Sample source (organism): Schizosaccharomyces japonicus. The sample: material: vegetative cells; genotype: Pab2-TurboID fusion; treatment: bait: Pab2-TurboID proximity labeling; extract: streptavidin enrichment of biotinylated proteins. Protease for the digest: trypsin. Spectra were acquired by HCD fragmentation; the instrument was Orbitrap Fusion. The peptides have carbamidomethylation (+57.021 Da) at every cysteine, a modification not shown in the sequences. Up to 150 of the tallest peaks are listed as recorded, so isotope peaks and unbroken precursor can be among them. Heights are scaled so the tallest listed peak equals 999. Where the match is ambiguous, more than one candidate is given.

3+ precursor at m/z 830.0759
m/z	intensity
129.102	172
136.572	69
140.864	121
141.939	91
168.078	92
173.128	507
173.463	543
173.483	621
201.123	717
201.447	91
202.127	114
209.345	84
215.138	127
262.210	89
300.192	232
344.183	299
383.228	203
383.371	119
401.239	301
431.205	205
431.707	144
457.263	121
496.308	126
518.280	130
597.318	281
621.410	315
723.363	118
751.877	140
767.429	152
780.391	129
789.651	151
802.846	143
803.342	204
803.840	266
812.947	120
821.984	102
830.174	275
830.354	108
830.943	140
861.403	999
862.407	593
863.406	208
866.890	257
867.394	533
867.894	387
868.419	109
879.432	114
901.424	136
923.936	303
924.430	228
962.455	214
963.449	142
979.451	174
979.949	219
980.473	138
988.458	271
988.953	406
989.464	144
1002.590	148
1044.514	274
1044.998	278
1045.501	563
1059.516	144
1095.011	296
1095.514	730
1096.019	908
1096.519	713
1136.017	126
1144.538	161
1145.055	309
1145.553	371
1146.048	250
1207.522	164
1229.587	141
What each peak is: 518.280 y4+ | 861.403 y7+ | 431.205 y7++ | 962.455 y8+ | 802.846 y13++ | 866.890 y14++ | 1095.011 y18++ | 1144.538 y19++ | 201.123 b2+ | 300.192 b3+ | 401.239 b4+ | 129.102 y1-H2O+ | 979.451 y16-NH3++ | 383.228 b4-H2O+ | 496.308 b5-H2O+ | 173.128 a2+ | 344.183 internal-TLE | 457.263 internal-TLEI | 202.127 b2+ 13C | 431.707 y7++ 13C | 803.342 y13++ 13C | 803.840 y13++ 13C2 | 862.407 y7+ 13C | 863.406 y7+ 13C2 | 979.949 y16-NH3++ 13C | 1095.514 y18++ 13C | 1096.019 y18++ 13C2 | 1096.519 y18++ 13C3
Leading candidate: SLVTLEIKPWDDETPMDELEK
Estimated confidence: 90%
Mods: none
Elemental formula: C110H174N24O39S
Calculated mass: 2487.2091 Da
Bonds covered: 8 of 20
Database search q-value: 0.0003
Protein: Translation elongation factor EF-1 beta subunit (tef5, B6K2M6)
Residues: 131-151
Order taken from the database: S1-L2, L5-I7, P9-E13, P15-D17, E18-K21